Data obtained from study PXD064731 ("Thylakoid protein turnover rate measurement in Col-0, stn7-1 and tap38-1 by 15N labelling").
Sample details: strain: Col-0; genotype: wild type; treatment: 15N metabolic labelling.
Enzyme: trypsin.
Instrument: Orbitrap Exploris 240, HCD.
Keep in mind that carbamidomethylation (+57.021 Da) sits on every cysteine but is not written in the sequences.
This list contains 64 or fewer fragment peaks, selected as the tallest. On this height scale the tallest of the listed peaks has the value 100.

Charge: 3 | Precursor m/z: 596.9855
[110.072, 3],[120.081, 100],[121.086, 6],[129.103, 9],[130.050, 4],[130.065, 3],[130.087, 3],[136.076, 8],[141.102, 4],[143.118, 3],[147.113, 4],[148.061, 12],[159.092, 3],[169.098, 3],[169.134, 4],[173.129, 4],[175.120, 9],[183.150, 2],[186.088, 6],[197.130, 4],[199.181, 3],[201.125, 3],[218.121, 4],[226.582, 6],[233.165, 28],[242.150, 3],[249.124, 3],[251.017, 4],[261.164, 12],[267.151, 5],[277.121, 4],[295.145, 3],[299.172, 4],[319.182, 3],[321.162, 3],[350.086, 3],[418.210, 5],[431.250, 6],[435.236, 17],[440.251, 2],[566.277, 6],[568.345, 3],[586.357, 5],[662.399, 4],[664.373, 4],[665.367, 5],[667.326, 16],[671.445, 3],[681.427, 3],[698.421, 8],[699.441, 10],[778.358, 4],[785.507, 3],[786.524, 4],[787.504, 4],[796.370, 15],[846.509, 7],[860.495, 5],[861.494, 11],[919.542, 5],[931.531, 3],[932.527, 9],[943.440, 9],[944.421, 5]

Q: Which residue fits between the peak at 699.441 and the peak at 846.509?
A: The residue mass of phenylalanine (F) is 147.068, which matches the gap of 147.068.

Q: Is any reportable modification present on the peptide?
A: Negative.

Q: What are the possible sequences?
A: KISAVSIFFETMPYR
Conf.: 99%

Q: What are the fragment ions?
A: immonium F 120.08, immonium F M+1 121.09, immonium Y 136.08, int. IS-CO 173.13, y1 175.12, int. IS 201.13, y3++ 218.12, int. FE-CO 249.12, int. FF-CO 267.15, int. FE 277.12, int. FF 295.15, y3-NH3 418.21, y3 435.24, y4 566.28, b6-H2O 568.35, b6 586.36, y5 667.33, a7 671.45, b7-H2O 681.43, b7 699.44, y6-H2O 778.36, y6 796.37, b8 846.51, y7 943.44

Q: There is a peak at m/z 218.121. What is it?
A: That's y3++ at m/z 218.121, in other words the last 3 residues (PYR), charge 2+.

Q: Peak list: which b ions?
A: b6, b7 and b8.

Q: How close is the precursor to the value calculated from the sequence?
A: The mass error is +3.7 ppm, as the calculated m/z is 596.9833.